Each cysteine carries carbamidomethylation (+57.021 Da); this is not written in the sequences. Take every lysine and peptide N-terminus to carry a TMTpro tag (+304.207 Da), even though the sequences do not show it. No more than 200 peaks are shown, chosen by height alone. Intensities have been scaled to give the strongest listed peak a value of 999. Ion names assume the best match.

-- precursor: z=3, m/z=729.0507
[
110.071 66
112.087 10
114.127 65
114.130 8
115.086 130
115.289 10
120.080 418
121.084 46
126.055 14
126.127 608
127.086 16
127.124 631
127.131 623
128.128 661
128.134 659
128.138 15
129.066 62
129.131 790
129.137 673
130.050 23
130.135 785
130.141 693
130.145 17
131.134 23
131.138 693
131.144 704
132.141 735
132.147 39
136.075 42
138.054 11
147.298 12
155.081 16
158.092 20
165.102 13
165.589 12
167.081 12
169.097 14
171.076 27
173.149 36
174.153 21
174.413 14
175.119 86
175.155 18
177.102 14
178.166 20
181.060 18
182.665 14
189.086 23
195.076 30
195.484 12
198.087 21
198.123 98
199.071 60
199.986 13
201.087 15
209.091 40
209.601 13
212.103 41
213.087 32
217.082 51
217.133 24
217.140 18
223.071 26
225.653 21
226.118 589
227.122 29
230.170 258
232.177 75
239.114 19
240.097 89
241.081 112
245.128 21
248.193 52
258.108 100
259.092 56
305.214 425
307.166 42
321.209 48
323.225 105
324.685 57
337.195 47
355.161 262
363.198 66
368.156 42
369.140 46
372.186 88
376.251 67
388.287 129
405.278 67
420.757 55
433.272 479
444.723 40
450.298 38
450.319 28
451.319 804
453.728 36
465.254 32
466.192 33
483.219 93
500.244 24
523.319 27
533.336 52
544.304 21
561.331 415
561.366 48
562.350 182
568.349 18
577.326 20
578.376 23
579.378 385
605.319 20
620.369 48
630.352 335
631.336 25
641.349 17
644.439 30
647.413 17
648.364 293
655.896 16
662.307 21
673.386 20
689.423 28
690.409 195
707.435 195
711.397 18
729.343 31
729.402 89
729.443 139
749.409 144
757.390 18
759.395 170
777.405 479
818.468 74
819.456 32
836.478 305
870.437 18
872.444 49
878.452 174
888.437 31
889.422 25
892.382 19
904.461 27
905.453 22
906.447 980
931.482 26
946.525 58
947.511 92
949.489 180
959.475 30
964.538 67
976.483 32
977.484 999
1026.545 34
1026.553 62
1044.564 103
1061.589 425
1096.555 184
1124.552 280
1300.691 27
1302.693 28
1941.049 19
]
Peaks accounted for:
977.484,b6
906.447,b5
451.319,y1
129.131,tag reporter
130.135,tag reporter
132.141,tag reporter
131.144,tag reporter
130.141,tag reporter
131.138,tag reporter
129.137,tag reporter
128.128,tag reporter
128.134,tag reporter
127.124,tag reporter
127.131,tag reporter
126.127,tag reporter
226.118,internal PQ
433.272,b1
777.405,b4
305.214,intact tag
1061.589,y6
120.080,imm(F)
561.331,b2
579.378,y2
630.352,b3-H2O
836.478,y4
648.364,b3
1124.552,b7
355.161,internal PQE
690.409,y3-NH3
707.435,y3
1096.555,a7
562.350,y2-NH3
949.489,a6
878.452,a5
759.395,b4-H2O
749.409,a4
241.081,internal EE-H2O
1044.564,y6-NH3
258.108,internal QE
198.123,internal PQ-CO
483.219,internal PQEQ
947.511,y5-NH3
240.097,internal QE-H2O
818.468,y4-H2O
964.538,y5
405.278,a1
199.071,internal SE-H2O
946.525,y5-H2O
259.092,internal EE
533.336,a2
217.082,internal SE
620.369,a3
561.366,y2-H2O
121.084,imm(F) iso1
132.147,tag reporter
819.456,y4-NH3
888.437,b5-H2O
959.475,b6-H2O
227.122,internal PQ iso1
689.423,y3-H2O
631.336,b3-NH3
889.422,b5-NH3
217.133,internal FP-CO
189.086,internal SE-CO
131.134,tag reporter
544.304,b2-NH3
245.128,internal FP
130.145,tag reporter
128.138,tag reporter
201.087,internal EA
First choice: QQSEEAFPQEQQK
Posterior probability: 0.99
Modified residues: only the fixed ones; Calculated monoisotopic mass: 2184.1308 Da; Precursor error: -0.2 ppm; Explained intensity: 85%; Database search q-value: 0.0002; Measured neutral mass: 2184.130 Da; Stretches of unproven order: none

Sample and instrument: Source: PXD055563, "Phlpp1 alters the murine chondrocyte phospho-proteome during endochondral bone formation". Sample from Mus musculus. The sample: material: chondrocytes; extract: total protein (unenriched); fraction: 03. The digest was prepared with trypsin. Recorded on Orbitrap Fusion Lumos.